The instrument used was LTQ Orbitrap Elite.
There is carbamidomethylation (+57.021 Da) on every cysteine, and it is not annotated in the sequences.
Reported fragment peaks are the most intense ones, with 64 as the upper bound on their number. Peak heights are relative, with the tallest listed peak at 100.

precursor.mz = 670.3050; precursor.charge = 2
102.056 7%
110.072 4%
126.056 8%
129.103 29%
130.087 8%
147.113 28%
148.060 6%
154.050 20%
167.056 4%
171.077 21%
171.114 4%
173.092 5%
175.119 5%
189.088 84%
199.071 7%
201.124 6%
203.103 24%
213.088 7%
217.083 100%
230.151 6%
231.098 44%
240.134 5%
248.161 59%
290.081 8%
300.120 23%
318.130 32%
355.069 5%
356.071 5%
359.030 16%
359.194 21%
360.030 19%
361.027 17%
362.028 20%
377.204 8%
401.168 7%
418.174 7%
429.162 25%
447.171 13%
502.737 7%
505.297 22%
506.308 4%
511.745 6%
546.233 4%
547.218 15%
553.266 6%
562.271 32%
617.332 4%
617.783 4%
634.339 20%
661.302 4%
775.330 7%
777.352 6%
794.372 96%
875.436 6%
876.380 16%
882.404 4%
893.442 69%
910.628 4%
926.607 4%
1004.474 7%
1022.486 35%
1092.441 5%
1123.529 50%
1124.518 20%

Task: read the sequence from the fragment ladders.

The precursor ion (m/z 670.3050, charge 2+) has a neutral mass of 1338.595 Da.

The y ladder begins at 19.018 (water plus a proton) and is read from the C-terminus:
y1 147.113: +128.095 = K
y2 248.161: +101.048 = T
y3 377.204: +129.043 = E
y4 505.297: +128.093 = K
y5 634.339: +129.042 = E
y6 794.372: +160.033 = C(+57.02)
y7 893.442: +99.070 = V
y8 1022.486: +129.044 = E
y9 1123.529: +101.043 = T
The last y ion falls 216.07 short of MH+, which corresponds to maybe D + T, or E + S; order not shown

The b-ion series, read from the N-terminus, with a start of 1.007 (one proton):
b2 217.083: +216.076 = maybe D + T, or E + S; order not shown
b3 318.130: +101.047 = T
b4 447.171: +129.041 = E
b5 546.233: +99.062 = V
b? 1092.441: +546.208 = a gap, not read here
(MH+ - H2O) less the final b ion: 229.15 = maybe K + T; order not shown

Together the steps give {216.076}TEVCEKETK, with each open stretch written as its mass.

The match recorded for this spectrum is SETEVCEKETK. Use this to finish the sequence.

Gap 216.076 -> SE (216.075)
Total: 1338.597 Da calculated, 1338.595 Da from the precursor.

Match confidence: firm, 99%
Peak identities: immonium E = 102.056, y1-H2O = 129.103, y1-NH3 = 130.087, y1 = 147.113, a2 = 189.088, b2-H2O = 199.071, int ET-CO = 203.103, int ET-H2O = 213.088, b2 = 217.083, y2-H2O = 230.151, int ET = 231.098, y2 = 248.161, int CE = 290.081, b3-H2O = 300.120, b3 = 318.130, y3-H2O = 359.194, y3 = 377.204, int CEK = 418.174, b4-H2O = 429.162, b4 = 447.171, y8-H2O^2 = 502.737, y4 = 505.297, y4+i = 506.308, y8^2 = 511.745, b5 = 546.233, int CEKE = 547.218, y9-H2O^2 = 553.266, y9^2 = 562.271, y10-H2O^2 = 617.783, y5 = 634.339, precursor-H2O^2 = 661.302, y6-NH3 = 777.352, y6 = 794.372, y7-H2O = 875.436, y7 = 893.442, y8-H2O = 1004.474, y8 = 1022.486, b9 = 1092.441, y9 = 1123.529, y9+i = 1124.518